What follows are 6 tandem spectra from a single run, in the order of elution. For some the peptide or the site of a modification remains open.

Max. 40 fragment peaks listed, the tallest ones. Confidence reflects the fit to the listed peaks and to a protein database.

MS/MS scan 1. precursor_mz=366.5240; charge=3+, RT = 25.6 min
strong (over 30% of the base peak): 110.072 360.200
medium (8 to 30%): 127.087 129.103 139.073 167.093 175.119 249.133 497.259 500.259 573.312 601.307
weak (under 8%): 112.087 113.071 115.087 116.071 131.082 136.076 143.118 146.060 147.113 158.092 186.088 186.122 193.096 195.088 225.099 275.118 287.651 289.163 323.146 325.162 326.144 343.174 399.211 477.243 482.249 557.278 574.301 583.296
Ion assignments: 175.119 -> y1, 360.200 -> y3, 497.259 -> y4, 249.133 -> y4++, 399.211 -> b3, 500.259 -> b4, 601.307 -> b5, 158.092 -> y1-NH3, 343.174 -> y3-NH3, 325.162 -> b2-NH3, 482.249 -> b4-H2O, 583.296 -> b5-H2O, 573.312 -> a5, 167.093 -> int HG-CO, 186.088 -> int QG, 195.088 -> int HG, 323.146 -> int HGQ, 110.072 -> immonium H, 112.087 -> immonium R-NH3
Possible identities:
#1 (+57.02)-RQGTTHGQR | 70%

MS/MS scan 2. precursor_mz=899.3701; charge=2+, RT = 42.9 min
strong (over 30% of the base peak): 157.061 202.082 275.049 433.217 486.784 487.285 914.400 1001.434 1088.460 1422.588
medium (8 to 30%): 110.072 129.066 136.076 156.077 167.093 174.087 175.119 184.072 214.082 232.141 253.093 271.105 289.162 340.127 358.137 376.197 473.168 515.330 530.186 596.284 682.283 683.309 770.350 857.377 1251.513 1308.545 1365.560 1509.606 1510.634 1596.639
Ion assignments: 175.119 -> y1, 232.141 -> y2, 289.162 -> y3, 376.197 -> y4, 433.217 -> y5, 596.284 -> y6, 683.309 -> y7, 770.350 -> y8, 857.377 -> y9, 914.400 -> y10, 1001.434 -> y11, 1088.460 -> y12, 1251.513 -> y13, 1308.545 -> y14, 1365.560 -> y15, 1422.588 -> y16, 1509.606 -> y17, 1596.639 -> y18, 202.082 -> b2, 184.072 -> b2-H2O, 271.105 -> b3-H2O, 358.137 -> b4-H2O, 174.087 -> a2, 136.076 -> immonium Y
Possible identities:
#1 (+57.02)-GSSSGGGYSSGSSSYGSGGR | 50%

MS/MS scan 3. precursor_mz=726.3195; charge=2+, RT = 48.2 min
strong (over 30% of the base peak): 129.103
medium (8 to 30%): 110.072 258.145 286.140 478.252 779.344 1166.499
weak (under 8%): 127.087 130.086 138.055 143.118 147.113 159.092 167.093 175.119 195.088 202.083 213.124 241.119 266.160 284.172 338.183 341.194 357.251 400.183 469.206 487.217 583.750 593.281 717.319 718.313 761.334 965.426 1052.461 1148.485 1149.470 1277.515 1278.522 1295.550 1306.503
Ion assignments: 147.113 -> y1, 284.172 -> y2, 341.194 -> y3, 478.252 -> y4, 593.281 -> y5, 779.344 -> y7, 965.426 -> y8, 1052.461 -> y9, 1166.499 -> y10, 583.750 -> y10++, 1295.550 -> y11, 286.140 -> b2, 400.183 -> b3, 487.217 -> b4, 130.086 -> y1-NH3, 266.160 -> y2-H2O, 761.334 -> y7-H2O, 1148.485 -> y10-H2O, 1149.470 -> y10-NH3, 1278.522 -> y11-NH3, 469.206 -> b4-H2O, 129.103 -> a1, 258.145 -> a2, 717.319 -> p-H2O++, 167.093 -> int HG-CO, 195.088 -> int HG, 202.083 -> int NS, 110.072 -> immonium H, 159.092 -> immonium W
Possible identities:
#1 (+57.02)-VENSWGEDHGHK | 75%

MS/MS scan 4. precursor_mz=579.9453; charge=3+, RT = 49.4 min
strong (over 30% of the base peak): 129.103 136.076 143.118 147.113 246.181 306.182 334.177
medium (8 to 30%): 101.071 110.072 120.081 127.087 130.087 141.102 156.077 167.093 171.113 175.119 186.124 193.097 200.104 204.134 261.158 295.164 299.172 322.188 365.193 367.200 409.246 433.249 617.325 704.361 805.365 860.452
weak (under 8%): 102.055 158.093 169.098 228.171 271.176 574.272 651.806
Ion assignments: 147.113 -> y1, 204.134 -> y2, 367.200 -> y3, 651.806 -> y10++, 805.365 -> y13++, 186.124 -> b2, 129.103 -> y1-H2O, 130.087 -> y1-NH3, 169.098 -> b2-NH3, 574.272 -> p-NH3+++, 102.055 -> immonium E, 110.072 -> immonium H, 136.076 -> immonium Y
Possible identities:
#1 KGYSPTH(+57.02)REEEYGK | 20%
#2 KGYSPTHREEE(+57.02)YGK | 5%
#3 KGYSPTHRE(+57.02)EEYGK | 5%
#4 KGYSPTHREE(+57.02)EYGK | 5%

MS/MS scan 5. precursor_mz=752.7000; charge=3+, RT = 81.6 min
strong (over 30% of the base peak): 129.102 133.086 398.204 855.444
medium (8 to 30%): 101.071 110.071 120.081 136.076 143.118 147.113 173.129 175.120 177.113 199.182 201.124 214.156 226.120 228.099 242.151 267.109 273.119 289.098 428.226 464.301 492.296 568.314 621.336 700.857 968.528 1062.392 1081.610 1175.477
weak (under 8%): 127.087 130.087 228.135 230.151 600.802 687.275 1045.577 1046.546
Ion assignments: 175.120 -> y1, 855.444 -> y7, 428.226 -> y7++, 968.528 -> y8, 1081.610 -> y9, 273.119 -> b2, 687.275 -> b6, 1062.392 -> b9, 1175.477 -> b10, 101.071 -> immonium Q
Possible identities:
#1 (+57.02)-NTNDANSC(+57.02)QIIIPQNQVNR | 35%

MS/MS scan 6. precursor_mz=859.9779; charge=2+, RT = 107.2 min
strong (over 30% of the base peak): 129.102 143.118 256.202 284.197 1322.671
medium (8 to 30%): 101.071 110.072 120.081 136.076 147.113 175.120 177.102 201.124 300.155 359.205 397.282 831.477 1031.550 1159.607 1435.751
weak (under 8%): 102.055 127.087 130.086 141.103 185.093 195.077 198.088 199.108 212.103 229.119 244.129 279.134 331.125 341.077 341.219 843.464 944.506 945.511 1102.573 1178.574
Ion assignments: 175.120 -> y1, 359.205 -> y3, 843.464 -> y8, 1159.607 -> y12, 1322.671 -> y13, 1435.751 -> y14, 284.197 -> b2, 397.282 -> b3, 143.118 -> a1, 256.202 -> a2, 185.093 -> int PS, 201.124 -> int SL, 244.129 -> int SGV, 101.071 -> immonium Q, 136.076 -> immonium Y
Possible identities:
#1 (+57.02)-LLIYAASSLQSGVPSR | 35%

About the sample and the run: organism=Homo sapiens. Recorded for this sample: material: skin stratum corneum (tape strip); clinical group: actinic keratosis lesion. Peptides were generated by digestion with trypsin. Fragmentation: HCD; instrument: Q Exactive.